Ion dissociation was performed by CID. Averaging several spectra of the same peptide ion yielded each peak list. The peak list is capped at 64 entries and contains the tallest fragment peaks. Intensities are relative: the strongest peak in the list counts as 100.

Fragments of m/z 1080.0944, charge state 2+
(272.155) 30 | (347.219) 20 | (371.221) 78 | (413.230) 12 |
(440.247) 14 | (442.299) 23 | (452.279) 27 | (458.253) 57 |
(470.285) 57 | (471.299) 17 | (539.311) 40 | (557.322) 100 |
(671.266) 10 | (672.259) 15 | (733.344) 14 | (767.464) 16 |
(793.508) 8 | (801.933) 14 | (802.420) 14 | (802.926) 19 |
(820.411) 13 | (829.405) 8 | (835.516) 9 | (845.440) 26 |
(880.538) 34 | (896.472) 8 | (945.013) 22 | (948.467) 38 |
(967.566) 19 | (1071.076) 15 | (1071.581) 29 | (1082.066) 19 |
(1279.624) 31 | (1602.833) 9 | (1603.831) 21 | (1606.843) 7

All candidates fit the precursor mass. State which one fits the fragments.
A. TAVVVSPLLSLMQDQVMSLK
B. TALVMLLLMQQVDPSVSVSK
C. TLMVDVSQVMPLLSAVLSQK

A, namely TAVVVSPLLSLMQDQVMSLK. How many b and y ions does each candidate match? 14 for A, 0 for B and 0 for C.

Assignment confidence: confident, 99%
Peak labels: 272.155 = b(3) | 347.219 = y(3) | 371.221 = b(4) | 442.299 = a(5) | 452.279 = b(5)-H2O | 470.285 = b(5) | 539.311 = b(6)-H2O | 557.322 = b(6) | 767.464 = b(8) | 801.933 = y(14)^2 | 802.420 = y(7)-H2O | 820.411 = y(7) | 845.440 = y(15)^2 | 880.538 = b(9) | 948.467 = y(8) | 967.566 = b(10) | 1071.076 = p-H2O^2 | 1071.581 = p-NH3^2 | 1279.624 = y(11) | 1602.833 = y(14)